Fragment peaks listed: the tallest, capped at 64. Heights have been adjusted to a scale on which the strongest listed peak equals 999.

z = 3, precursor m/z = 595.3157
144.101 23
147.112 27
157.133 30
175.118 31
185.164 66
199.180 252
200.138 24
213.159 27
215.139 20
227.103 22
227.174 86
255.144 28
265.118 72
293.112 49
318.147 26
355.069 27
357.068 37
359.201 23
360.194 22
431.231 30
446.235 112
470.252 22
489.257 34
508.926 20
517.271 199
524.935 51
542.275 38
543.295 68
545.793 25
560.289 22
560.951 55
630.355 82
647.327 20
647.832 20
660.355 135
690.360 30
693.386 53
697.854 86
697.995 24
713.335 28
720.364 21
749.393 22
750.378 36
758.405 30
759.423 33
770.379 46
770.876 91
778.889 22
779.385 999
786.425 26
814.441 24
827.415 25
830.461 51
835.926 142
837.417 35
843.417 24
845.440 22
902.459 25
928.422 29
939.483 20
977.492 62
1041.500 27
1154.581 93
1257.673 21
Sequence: IIYTRYESQIASSPR
P(correct): 99%
PTMs: none | Calculated monoisotopic mass: 1782.9264 Da | Precursor error: -0.7 ppm | Share of listed intensity explained: 64% | Bond coverage: 11 of 14 | Source protein: Aldehyde oxidase and xanthine dehydrogenase, molybdopterin binding domain protein (CLOSTASPAR_05272, C0D7M5) | Location: 287-301 | Taxon: [Clostridium] asparagiforme
Ions assigned:
ion	m/z
y13²⁺	779.39
a2	199.18
y5	517.27
y14²⁺	835.93
y4	446.24
b9	1154.58
y13-NH3²⁺	770.88
y12²⁺	697.85
b2	227.17
y6	630.36
int YT	265.12
int YE	293.11
y13-H2O²⁺	770.38
y1	175.12
y7	758.41
y2-NH3	255.14
y14-NH3²⁺	827.42
y3	359.20
b7²⁺	470.25
y8	845.44
y11²⁺ isotope	647.83
y11²⁺	647.33
b7	939.48

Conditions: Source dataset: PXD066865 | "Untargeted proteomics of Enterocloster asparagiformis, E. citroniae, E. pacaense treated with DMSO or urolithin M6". Experimental condition: material: cell lysate; treatment: vehicle (DMSO); time: 4 h. Digestion enzyme: trypsin. Run on Orbitrap Fusion.